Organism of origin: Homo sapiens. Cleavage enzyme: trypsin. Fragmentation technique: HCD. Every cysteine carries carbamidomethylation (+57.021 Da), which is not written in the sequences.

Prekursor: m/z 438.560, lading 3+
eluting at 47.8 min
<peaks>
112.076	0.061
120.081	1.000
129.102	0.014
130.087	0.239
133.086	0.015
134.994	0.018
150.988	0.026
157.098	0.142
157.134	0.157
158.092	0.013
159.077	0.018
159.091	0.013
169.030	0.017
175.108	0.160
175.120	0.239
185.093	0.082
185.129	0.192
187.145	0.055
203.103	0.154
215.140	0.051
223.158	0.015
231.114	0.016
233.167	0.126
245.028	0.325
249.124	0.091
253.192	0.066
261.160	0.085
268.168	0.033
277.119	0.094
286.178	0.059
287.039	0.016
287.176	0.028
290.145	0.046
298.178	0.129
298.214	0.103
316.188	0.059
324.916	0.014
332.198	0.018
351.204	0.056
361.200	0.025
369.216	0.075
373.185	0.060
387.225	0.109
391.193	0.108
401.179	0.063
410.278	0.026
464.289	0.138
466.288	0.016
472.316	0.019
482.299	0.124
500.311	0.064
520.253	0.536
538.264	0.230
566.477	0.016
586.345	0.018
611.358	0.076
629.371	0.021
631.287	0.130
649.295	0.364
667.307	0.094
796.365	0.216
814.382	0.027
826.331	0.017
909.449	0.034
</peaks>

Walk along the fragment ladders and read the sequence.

The precursor m/z of 438.560 at charge 3+ translates to a neutral mass of 1312.658 Da.

From a start of water plus a proton (19.018), the y ions read from the C-terminal end:
y1 175.120: +156.102 = R
y2 290.145: +115.025 = D
y3 391.193: +101.048 = T
y4 538.264: +147.071 = F
y5 667.307: +129.043 = E
y6 814.382: +147.075 = F
What remains between the final y ion and the whole peptide (MH+)? 499.28 = an unresolved gap

b ions in order from the N-terminus, measured from a proton (1.007):
b2 203.103: +202.096 = a gap consistent with A + M, or T + T
b3 316.188: +113.085 = L/I
b4 387.225: +71.037 = A
b5 500.311: +113.086 = L/I

Result: [gap 202.096]LALFEFTDR, incomplete where a mass is shown. L = Leu or Ile.

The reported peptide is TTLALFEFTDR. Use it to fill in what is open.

202.096 = TT (calculated 202.095)
Its calculated mass is 1312.666 Da, and the precursor gives 1312.658.

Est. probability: 0.90
Labelled peaks: 120.081 -> imm. F, 157.134 -> int(LA-CO), 158.092 -> y1-NH3, 175.108 -> a2, 175.120 -> y1, 185.093 -> b2-H2O, 185.129 -> int(LA), 187.145 -> int(TL-CO), 203.103 -> b2, 215.140 -> int(TL), 231.114 -> int(FT-H2O), 233.167 -> int(LF-CO), 249.124 -> int(FT), 261.160 -> int(LF), 268.168 -> int(TLA-H2O), 277.119 -> int(FE), 286.178 -> int(TLA), 290.145 -> y2, 298.178 -> b3-H2O, 298.214 -> int(LAL), 316.188 -> b3, 332.198 -> int(ALF), 369.216 -> b4-H2O, 373.185 -> y3-H2O, 387.225 -> b4, 391.193 -> y3, 472.316 -> a5, 482.299 -> b5-H2O, 500.311 -> b5, 520.253 -> y4-H2O, 538.264 -> y4, 629.371 -> b6-H2O, 649.295 -> y5-H2O, 667.307 -> y5, 796.365 -> y6-H2O, 814.382 -> y6, 909.449 -> y7-H2O